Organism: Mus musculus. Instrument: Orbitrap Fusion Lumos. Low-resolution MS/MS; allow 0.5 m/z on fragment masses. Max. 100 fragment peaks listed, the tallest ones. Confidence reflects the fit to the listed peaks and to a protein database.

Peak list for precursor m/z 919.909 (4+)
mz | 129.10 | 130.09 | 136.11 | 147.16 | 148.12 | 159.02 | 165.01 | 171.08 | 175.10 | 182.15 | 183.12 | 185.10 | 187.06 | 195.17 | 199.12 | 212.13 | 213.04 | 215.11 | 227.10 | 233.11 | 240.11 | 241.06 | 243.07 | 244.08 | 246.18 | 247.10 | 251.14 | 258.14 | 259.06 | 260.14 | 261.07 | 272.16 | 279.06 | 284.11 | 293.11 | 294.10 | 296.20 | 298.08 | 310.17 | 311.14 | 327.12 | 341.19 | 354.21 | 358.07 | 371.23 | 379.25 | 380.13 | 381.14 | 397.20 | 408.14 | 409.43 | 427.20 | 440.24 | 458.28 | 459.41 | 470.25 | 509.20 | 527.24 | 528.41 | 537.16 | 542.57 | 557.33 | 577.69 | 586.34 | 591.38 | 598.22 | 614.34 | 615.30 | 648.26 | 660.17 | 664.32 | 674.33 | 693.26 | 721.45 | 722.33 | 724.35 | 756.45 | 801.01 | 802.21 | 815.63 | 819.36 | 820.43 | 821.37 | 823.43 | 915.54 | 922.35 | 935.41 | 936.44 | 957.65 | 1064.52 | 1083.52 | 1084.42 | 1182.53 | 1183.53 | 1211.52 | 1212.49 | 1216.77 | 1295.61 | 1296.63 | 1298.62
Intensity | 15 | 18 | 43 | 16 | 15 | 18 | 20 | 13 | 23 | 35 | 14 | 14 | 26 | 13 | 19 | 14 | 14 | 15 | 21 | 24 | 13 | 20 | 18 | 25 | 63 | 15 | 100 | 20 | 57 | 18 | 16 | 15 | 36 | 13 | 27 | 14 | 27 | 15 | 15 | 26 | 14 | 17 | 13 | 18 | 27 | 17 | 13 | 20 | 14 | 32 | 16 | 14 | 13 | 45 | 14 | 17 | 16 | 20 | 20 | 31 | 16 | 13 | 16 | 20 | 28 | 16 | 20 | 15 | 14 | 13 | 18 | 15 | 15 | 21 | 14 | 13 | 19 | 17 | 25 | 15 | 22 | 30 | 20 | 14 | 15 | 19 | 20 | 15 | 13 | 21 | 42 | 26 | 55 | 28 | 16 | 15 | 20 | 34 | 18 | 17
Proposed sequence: FLSEHPGGEEVLLEQAGADATESFEDVGHS[Phospho]PDAR
Probability: 0.99
Also possible: none
Elemental formula: C154H231N42O61P
Monoisotopic mass: 3675.6002 Da
Backbone bonds with an ion: 8 of 33
Taxon: Mus musculus
Neutral mass: 3675.607 Da
Peak identities:
175.10 y1
246.18 y2
458.28 y4
819.36 y7
614.34 b5
1083.52 b10
1182.53 b11
1295.61 b12
440.24 y4-H2O
527.24 y5-H3PO4
664.32 y6-H3PO4
820.43 y8-H3PO4
935.41 y9-H3PO4
1064.52 y10-H3PO4
1211.52 y11-H3PO4
1298.62 y12-H3PO4
586.34 a5
915.54 precursor-H2O 4+
459.41 y4 M+1
821.37 y8-H3PO4 M+1
1084.42 b10 M+1
1183.53 b11 M+1
1212.49 y11-H3PO4 M+1
1296.63 b12 M+1